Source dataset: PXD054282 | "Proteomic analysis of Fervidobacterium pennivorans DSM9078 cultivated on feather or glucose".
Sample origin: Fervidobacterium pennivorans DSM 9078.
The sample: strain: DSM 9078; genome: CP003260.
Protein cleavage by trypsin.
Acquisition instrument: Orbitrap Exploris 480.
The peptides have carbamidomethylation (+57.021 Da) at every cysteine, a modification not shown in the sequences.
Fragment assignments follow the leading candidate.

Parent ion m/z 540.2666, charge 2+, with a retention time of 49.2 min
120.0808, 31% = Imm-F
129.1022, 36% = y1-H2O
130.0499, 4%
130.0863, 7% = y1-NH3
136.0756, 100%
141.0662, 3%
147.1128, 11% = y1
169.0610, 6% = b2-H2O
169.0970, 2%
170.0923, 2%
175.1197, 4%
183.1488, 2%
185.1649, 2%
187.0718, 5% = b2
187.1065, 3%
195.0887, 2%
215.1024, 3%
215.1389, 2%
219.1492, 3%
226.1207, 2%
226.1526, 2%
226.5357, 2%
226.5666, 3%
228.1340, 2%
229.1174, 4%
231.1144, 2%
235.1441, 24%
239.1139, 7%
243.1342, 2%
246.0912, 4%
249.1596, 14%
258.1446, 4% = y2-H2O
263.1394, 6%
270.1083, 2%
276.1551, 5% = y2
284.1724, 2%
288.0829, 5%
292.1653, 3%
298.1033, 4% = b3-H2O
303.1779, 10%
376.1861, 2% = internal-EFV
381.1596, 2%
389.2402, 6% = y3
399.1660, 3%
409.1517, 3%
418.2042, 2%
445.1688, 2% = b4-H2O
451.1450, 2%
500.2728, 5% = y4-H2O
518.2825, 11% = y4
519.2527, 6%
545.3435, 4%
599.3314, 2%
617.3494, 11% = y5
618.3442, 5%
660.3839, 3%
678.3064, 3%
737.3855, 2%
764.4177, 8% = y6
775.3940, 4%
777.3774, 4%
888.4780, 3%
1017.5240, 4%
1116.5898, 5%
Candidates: {"EGEFVELEK": "99%"}
PTMs: none; Molecular formula: C48H74N10O18; Calculated monoisotopic mass: 1078.5183 Da; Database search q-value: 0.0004; Protein's organism: Fervidobacterium pennivorans; Neutral mass: 1078.519 Da; Stretches of unproven order: E1-G2